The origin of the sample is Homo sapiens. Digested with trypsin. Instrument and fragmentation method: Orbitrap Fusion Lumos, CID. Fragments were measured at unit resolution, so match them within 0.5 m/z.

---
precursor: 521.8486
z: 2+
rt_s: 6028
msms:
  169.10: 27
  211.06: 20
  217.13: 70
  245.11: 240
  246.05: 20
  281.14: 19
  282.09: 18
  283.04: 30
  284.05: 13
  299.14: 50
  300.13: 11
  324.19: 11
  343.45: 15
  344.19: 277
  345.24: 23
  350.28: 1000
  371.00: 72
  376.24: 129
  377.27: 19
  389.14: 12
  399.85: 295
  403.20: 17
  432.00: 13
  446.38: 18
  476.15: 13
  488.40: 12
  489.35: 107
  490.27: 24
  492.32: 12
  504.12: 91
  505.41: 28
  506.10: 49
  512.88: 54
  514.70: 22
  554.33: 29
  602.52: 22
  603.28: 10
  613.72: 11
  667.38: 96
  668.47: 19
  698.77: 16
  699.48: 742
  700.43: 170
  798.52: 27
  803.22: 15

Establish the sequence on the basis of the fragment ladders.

The precursor, m/z 521.8486 with charge state 2+, has neutral mass 1041.683 Da.

Reading from the C-terminal end, the y series starts at water plus a proton (19.018):
y1 376.24: +357.22 = K(+229.16)
y2 489.35: +113.11 = L/I
y3 602.52: +113.17 = L/I
y4 699.48: +96.96 = P
y5 798.52: +99.04 = V
Difference between MH+ and the last y ion: 244.17 = a gap that could be D + E, or F + P, or L/I + M, or M(+15.99) + P

Here is the b series, read from the N-terminus and starting from a proton (1.007):
b2 245.11: +244.10 = a gap that could be D + E, or F + P, or L/I + M, or M(+15.99) + P
b3 344.19: +99.08 = V
b5 554.33: +210.14 = a gap that could be L/I + P
b6 667.38: +113.05 = L/I
Last b ion to MH+ minus water: 357.30 = K(+229.16)

The steps fix {244.10}VPLLK[TMT6plex], where a mass stands for residues that they leave open. Any L could be I.

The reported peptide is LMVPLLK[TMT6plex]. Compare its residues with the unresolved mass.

LM weighs 244.125, for the gap of 244.10.
The peptide's calculated mass is 1041.682 Da.

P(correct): 99%
Labelled peaks: 350.28 = y4²⁺; 699.48 = y4; 399.85 = y5²⁺; 344.19 = b3; 245.11 = b2; 700.43 = y4 iso1; 376.24 = y1; 489.35 = y2; 667.38 = b6; 217.13 = a2; 512.88 = precursor-H2O²⁺; 554.33 = b5; 798.52 = y5; 490.27 = y2 iso1; 602.52 = y3; 668.47 = b6 iso1; 377.27 = y1 iso1